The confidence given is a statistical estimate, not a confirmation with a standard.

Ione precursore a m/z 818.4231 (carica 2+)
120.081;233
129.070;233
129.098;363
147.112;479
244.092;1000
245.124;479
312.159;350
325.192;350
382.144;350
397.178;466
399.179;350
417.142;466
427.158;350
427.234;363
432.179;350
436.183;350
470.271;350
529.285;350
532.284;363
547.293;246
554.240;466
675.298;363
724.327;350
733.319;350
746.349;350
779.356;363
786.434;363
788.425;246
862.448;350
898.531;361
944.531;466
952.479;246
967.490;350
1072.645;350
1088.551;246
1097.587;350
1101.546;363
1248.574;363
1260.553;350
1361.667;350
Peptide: (ac)-MDQFKVQTIDLQK (99%)
Mods: acetylation on the N-terminus | Monoisotopic mass: 1634.8338 Da | Precursor mass error: -1.3 ppm | Matched intensity: 18% | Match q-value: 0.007
Peak assignments:
mz,ion
147.112,y1+
944.531,y8+
1072.645,y9+
417.142,b3+
1248.574,b10+
1361.667,b11+
120.081,imm F

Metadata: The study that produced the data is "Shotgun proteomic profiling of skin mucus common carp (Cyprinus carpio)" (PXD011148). The sample was obtained from Cyprinus carpio. The study examines how common carp skin mucus proteins change after exposure to the ciliate parasite Ichthyophthirius multifiliis. Fish were exposed by cohabitation with naturally infected gourami, and their skin mucus was sampled at 1 and 9 days post-exposure, alongside non-exposed controls (3 fish per group). Recorded for this sample: material: skin mucus; treatment: Ichthyophthirius multifiliis exposure by cohabitation; time: 9 days post-exposure; group: exposed 9 days. The peptides result from digestion with trypsin. Instrument | TripleTOF 5600.